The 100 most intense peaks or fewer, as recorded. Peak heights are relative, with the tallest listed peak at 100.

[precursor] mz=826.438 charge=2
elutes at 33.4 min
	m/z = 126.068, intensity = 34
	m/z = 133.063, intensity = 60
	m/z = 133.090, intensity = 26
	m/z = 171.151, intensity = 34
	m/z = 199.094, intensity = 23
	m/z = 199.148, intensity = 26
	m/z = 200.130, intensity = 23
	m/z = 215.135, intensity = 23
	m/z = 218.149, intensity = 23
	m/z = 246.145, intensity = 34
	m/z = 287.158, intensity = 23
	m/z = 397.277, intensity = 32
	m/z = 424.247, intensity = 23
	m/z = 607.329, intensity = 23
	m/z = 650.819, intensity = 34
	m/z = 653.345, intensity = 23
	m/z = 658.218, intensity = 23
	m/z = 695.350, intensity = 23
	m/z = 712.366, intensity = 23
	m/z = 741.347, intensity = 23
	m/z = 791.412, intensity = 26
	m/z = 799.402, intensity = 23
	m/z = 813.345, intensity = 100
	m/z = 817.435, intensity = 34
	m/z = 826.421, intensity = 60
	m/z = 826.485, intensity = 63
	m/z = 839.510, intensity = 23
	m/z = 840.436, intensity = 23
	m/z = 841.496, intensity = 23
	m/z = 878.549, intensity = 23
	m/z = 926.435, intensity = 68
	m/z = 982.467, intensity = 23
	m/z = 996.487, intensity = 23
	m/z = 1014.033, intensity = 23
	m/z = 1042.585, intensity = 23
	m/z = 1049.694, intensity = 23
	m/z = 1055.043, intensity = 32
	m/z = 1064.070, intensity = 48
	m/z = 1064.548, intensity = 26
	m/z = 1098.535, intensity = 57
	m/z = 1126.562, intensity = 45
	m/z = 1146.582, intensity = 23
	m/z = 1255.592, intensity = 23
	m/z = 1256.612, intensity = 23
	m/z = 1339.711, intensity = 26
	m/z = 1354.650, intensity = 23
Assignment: VVVVESILC[Carbamidomethyl]TTEFR
Chance of being right: 99%
Mods: carbamidomethylation on C9
Intensity explained: 31%
Backbone bonds with an ion: 7 of 13
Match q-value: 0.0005
Protein match: Actin (X801_04123, A0A1S8WZV3)
Location: 86-99
Precursor neutral mass: 1650.861 Da
Explained peaks: 171.151 a2, 199.148 b2, 397.277 b4, 653.345 y5, 813.345 y6, 817.435 precursor-H2O 2+, 839.510 b8, 926.435 y7, 1126.562 y9, 1255.592 y10, 1256.612 y10 M+1, 1354.650 y11

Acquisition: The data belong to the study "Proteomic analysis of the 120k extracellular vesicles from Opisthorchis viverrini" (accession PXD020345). The biological source of the sample is Opisthorchis viverrini. Sample conditions: material: 120k extracellular vesicles from adult worm excretory/secretory products; medium: RPMI 1640 with 1% glucose; extract: intravesicular cargo proteins (sonication release); fraction: gel slice 3. Protein cleavage by trypsin. Source instrument: TripleTOF 6600.